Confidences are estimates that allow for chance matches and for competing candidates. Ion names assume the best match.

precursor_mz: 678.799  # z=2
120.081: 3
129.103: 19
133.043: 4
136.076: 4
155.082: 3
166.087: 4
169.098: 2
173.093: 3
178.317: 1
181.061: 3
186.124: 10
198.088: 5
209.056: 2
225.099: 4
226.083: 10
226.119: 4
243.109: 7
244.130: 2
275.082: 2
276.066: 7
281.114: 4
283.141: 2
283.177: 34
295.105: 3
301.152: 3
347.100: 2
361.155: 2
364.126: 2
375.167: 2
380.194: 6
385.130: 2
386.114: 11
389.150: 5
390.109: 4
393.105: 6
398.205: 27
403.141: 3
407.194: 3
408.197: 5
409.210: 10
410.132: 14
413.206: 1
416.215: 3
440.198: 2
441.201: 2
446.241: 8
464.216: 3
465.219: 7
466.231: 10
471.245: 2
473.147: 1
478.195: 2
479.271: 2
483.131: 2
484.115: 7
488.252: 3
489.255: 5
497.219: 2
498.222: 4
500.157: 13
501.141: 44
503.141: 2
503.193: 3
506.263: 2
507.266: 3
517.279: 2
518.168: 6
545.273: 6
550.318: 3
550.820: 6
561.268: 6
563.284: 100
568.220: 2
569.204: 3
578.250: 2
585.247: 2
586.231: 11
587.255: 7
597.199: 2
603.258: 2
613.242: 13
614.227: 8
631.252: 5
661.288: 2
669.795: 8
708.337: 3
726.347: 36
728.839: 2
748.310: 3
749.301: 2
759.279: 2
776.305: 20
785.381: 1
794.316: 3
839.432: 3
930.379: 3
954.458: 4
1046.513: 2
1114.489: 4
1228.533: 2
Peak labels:
| m/z | ion |
|---|---|
| 166.087 | y1 +F |
| 281.114 | y2 +D |
| 409.210 | y3 +K |
| 466.231 | y4 +G |
| 563.284 | y5 +P |
| 726.347 | y6 +Y |
| 839.432 | y7 +I |
| 954.458 | y8 +D |
| 1114.489 | y9 +C(cam) |
| 1228.533 | y10 +N |
| 243.109 | b2 +QN |
| 403.141 | b3 +C(cam) |
| 518.168 | b4 +D |
| 631.252 | b5 +I |
| 794.316 | b6 +Y |
| 545.273 | y5-H2O |
| 708.337 | y6-H2O |
| 225.099 | b2-H2O |
| 226.083 | b2-NH3 |
| 385.130 | b3-H2O |
| 386.114 | b3-NH3 |
| 500.157 | b4-H2O |
| 501.141 | b4-NH3 |
| 613.242 | b5-H2O |
| 614.227 | b5-NH3 |
| 776.305 | b6-H2O |
| 930.379 | b8-H2O |
| 587.255 | b10-H2O++ |
| 603.258 | a5 |
| 669.795 | precursor-H2O++ |
| 155.082 | internal-PG |
| 186.124 | internal-GK |
| 244.130 | internal-KD |
| 275.082 | internal-NC(cam) |
| 276.066 | internal-C(cam)D |
| 283.177 | internal-PGK |
| 301.152 | internal-GKD |
| 389.150 | internal-C(cam)DI |
| 390.109 | internal-NC(cam)D |
| 398.205 | internal-PGKD |
| 446.241 | internal-YPGK |
| 503.193 | internal-NC(cam)DI |
| 120.081 | F immonium |
| 133.043 | C(cam) immonium |
| 136.076 | Y immonium |
Leading candidate: QNC(cam)DIYPGKDF, probability 99%
Calculated monoisotopic mass: 1355.5816 Da; Share of listed intensity explained: 71%; From protein: Kininogen-1 (KNG1, P01042); Residues: 246-256; Organism: Homo sapiens

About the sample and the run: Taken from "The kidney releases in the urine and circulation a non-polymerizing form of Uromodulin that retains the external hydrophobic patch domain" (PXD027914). Taxonomy: Homo sapiens. Cleaved with chymotrypsin. Fragmentation method: HCD.